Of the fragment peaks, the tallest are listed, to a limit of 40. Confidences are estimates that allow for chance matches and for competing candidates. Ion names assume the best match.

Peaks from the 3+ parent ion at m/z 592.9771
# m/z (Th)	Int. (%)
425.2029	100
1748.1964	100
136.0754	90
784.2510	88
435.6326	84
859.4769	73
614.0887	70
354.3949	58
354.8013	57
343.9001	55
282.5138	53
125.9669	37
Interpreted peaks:
425.2029 y3 +YDK
859.4769 b7
136.0754 immonium Y
Candidates: {"FAREEIIPVAPEYDK": "toss-up, 60%"}

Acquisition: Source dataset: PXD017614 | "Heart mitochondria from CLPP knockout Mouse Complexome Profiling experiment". The sample analysed here came from Mus musculus. Conditions of this sample: material: heart mitochondria; extract: digitonin, BN-PAGE gel slices. The protease used was trypsin. Instrument for these spectra: Q Exactive. Fragment m/z values are singly charged equivalents where a charge could be assigned, and as recorded otherwise.